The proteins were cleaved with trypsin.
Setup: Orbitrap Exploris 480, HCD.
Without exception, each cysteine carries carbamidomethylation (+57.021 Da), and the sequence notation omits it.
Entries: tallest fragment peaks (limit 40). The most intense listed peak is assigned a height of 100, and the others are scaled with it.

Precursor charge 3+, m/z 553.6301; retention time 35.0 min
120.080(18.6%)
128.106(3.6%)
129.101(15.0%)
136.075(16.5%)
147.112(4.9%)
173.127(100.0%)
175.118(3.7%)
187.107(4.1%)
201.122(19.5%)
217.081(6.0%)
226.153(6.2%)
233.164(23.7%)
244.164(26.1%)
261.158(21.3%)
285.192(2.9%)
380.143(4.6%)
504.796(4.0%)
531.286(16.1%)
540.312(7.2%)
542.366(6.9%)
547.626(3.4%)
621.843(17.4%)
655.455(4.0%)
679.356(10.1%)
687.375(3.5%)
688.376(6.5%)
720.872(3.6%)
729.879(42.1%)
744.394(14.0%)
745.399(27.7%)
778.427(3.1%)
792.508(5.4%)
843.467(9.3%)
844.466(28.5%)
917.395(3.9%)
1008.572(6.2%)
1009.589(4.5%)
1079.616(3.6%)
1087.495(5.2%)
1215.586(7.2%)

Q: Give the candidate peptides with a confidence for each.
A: SITDYASEHLGLKPK 99%

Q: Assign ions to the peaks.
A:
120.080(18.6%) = ?
128.106(3.6%) = ?
129.101(15.0%) = y1-H2O
136.075(16.5%) = immonium Y
147.112(4.9%) = y1
173.127(100.0%) = a2
175.118(3.7%) = ?
187.107(4.1%) = ?
201.122(19.5%) = b2
217.081(6.0%) = int TD
226.153(6.2%) = y2-H2O
233.164(23.7%) = ?
244.164(26.1%) = y2
261.158(21.3%) = ?
285.192(2.9%) = ?
380.143(4.6%) = int TDY
504.796(4.0%) = y9++
531.286(16.1%) = ?
540.312(7.2%) = y10++
542.366(6.9%) = y5
547.626(3.4%) = precursor-H2O+++
621.843(17.4%) = y11++
655.455(4.0%) = ?
679.356(10.1%) = y12++
687.375(3.5%) = ?
688.376(6.5%) = ?
720.872(3.6%) = y13-H2O++
729.879(42.1%) = y13++
744.394(14.0%) = ?
745.399(27.7%) = ?
778.427(3.1%) = ?
792.508(5.4%) = y7
843.467(9.3%) = ?
844.466(28.5%) = ?
917.395(3.9%) = ?
1008.572(6.2%) = y9
1009.589(4.5%) = ?
1079.616(3.6%) = y10
1087.495(5.2%) = ?
1215.586(7.2%) = ?

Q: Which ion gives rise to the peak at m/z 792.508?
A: Peak at m/z 792.508, assigned y7: the last 7 residues (HLGLKPK), charge 1+.

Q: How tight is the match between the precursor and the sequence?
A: Expected m/z 553.6298; deviation +0.6 ppm.